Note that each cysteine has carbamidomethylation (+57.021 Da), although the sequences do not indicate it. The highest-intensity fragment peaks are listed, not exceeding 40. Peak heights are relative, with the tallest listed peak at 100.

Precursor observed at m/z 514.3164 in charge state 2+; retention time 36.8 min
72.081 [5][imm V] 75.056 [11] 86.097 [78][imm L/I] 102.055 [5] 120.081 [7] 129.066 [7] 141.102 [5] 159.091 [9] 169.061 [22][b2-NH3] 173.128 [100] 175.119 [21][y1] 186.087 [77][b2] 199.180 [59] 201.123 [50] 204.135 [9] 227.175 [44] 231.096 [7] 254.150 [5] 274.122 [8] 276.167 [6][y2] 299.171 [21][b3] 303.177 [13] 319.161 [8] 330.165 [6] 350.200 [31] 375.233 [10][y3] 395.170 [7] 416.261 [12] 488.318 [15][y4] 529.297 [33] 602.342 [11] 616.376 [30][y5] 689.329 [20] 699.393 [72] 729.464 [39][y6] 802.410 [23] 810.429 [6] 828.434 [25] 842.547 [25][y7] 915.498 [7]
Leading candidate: GQILQIVTR 0.99
PTMs: none
Monoisotopic mass: 1026.6186 Da
Precursor error: -0.3 ppm
Backbone bonds with an ion: 7 of 8
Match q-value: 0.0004
Protein match: AAA+ ATPase domain-containing protein (PSYICH_LOCUS7031, A0A9P0CTB0)
Position in protein: 370-378
Protein's organism: Psylliodes chrysocephalus
Residues whose order the peaks leave open: G1-Q2
Probably co-isolated: SIEPWLQR (2+), giving b2 = 201.12; y2 = 303.18; b3 = 330.17; y3 = 416.26; y4 = 602.34; y5 = 699.39; y6 = 828.43

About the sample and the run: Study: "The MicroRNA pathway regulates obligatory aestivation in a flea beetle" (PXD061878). In terms of species, the sample is from Psylliodes chrysocephalus. Sample details: material: whole body, adult females (pool of 4). Proteins were subjected to digestion with trypsin. Instrument = Q Exactive; fragmentation = HCD.